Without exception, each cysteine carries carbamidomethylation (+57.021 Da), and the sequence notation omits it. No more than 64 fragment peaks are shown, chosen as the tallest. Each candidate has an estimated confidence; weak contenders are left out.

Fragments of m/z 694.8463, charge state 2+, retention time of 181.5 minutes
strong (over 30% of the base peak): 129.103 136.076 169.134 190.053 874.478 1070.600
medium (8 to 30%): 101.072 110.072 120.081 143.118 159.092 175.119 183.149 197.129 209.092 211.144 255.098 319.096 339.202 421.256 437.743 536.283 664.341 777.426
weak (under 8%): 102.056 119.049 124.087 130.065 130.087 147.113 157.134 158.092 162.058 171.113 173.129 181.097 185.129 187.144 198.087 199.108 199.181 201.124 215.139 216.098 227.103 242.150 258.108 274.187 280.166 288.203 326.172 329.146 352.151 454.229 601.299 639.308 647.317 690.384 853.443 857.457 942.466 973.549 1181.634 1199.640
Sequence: (+42.01)-M(+15.99)EPVPLQDFVR
Chance of being right: 99%
Explained intensity: 71%
Source protein: Protein THEMIS2 (THEMIS2, Q5TEJ8)
Location: 1-11
Protein's organism: Homo sapiens
Measured neutral mass: 1387.678 Da
Interpreted peaks:
  101.07 imm. Q
  102.06 imm. E
  120.08 imm. F
  158.09 y1-NH3
  162.06 a1
  169.13 int(PV-CO)
  175.12 y1
  183.15 int(PL-CO)
  190.05 b1
  197.13 int(PV)
  199.11 int(EP-CO)
  209.09 int(EP-H2O)
  211.14 int(PL)
  227.10 int(EP)
  242.15 int(LQ)
  255.10 b2-CH4SO
  274.19 y2
  319.10 b2
  326.17 int(EPV)
  339.20 int(PLQ)
  352.15 b3-CH4SO
  421.26 y3
  437.74 y7^2
  454.23 int(PLQD)
  536.28 y4
  601.30 int(PLQDF)
  647.32 y5-NH3
  664.34 y5
  777.43 y6
  857.46 y7-NH3
  874.48 y7
  973.55 y8
  1070.60 y9
  1181.63 y10-H2O
  1199.64 y10

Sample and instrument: The sample was sourced from Homo sapiens. Sample conditions: material: peripheral blood mononuclear cells; treatment: inflammatory stimulation; extract: cytoplasmic protein fraction; method: Q Exactive, shotgun LC-MS/MS. Peptides were produced with trypsin as the protease. The technique used to fragment the peptides was HCD.